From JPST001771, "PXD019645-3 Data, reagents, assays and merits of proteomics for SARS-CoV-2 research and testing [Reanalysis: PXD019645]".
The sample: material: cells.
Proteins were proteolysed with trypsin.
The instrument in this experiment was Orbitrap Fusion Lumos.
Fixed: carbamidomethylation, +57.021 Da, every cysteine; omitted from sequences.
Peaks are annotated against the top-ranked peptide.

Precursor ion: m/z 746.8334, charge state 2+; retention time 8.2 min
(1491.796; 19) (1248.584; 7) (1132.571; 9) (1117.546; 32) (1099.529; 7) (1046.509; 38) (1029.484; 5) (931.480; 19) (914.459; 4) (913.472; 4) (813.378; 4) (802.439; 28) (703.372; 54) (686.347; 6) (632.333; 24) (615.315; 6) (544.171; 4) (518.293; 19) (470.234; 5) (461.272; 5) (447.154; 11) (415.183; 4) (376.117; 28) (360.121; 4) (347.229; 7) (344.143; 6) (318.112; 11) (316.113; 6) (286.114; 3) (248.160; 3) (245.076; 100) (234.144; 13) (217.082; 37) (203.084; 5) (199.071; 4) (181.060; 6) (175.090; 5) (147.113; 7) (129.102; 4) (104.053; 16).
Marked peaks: 147.113 y1, 234.144 y2, 347.229 y3, 461.272 y4, 518.293 y5, 632.333 y6, 703.372 y7, 802.439 y8, 931.480 y9, 1046.509 y10, 1117.546 y11, 1248.584 y12, 245.076 b2, 376.117 b3, 447.154 b4, 129.102 y1-H2O, 615.315 y6-NH3, 686.347 y7-NH3, 913.472 y9-H2O, 914.459 y9-NH3, 1029.484 y10-NH3, 1099.529 y11-H2O, 544.171 b5-H2O, 217.082 a2, 175.090 MA-CO internal, 203.084 MA internal, 286.114 NGN internal, 316.113 ADE internal, 318.112 MAD internal, 344.143 DEV internal, 415.183 ADEV internal, 104.053 immonium M
Leading candidate: DEMADEVANGNLSK (very high, 99%)
Modified residues: none; Elemental formula: C59H97N17O26S; Calculated monoisotopic mass: 1491.6511 Da; Mass error: +0.7 ppm; Explained intensity: 91%; Backbone bonds with an ion: 12 of 13